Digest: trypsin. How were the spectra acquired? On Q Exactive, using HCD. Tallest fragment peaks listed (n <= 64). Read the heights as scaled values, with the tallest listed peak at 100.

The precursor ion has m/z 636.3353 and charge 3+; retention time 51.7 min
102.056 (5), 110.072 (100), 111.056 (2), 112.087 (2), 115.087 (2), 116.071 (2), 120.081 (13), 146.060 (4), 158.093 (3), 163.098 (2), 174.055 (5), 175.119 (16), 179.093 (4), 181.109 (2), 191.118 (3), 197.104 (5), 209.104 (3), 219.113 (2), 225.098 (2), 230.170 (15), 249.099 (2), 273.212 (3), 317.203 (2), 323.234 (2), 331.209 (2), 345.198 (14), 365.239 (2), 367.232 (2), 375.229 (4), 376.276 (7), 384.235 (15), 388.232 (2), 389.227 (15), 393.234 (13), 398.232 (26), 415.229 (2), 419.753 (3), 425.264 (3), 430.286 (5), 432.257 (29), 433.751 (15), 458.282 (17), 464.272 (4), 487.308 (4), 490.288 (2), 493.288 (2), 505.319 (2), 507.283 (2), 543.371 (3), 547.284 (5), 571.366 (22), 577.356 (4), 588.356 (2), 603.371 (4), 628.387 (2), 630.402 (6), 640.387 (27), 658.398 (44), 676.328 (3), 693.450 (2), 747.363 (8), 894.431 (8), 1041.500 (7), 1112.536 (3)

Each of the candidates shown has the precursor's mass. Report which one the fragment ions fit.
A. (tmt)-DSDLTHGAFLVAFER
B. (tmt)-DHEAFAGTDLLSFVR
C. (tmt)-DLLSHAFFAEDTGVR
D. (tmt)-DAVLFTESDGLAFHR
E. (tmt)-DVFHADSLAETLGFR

Chosen: C ((tmt)-DLLSHAFFAEDTGVR). A count of matched b and y ions gives 2 for A, 2 for B, 16 for C, 3 for D and 2 for E.

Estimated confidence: firm
Annotation: immonium E = 102.06 | immonium H = 110.07 | immonium R-NH3 = 112.09 | immonium F = 120.08 | y1-NH3 = 158.09 | y1 = 175.12 | int HA-CO = 181.11 | int AF-CO = 191.12 | int SH-CO = 197.10 | int HA = 209.10 | int AF = 219.11 | int SH = 225.10 | cleaved tag = 230.17 | a1 = 317.20 | y3 = 331.21 | b1 = 345.20 | b5-H2O++ = 389.23 | b5++ = 398.23 | y4-NH3 = 415.23 | a2 = 430.29 | y4 = 432.26 | b6++ = 433.75 | b2 = 458.28 | b7++ = 507.28 | a3 = 543.37 | y5 = 547.28 | b3 = 571.37 | a4 = 630.40 | b4-H2O = 640.39 | b4 = 658.40 | y6 = 676.33 | y7 = 747.36 | y8 = 894.43 | y9 = 1041.50 | y10 = 1112.54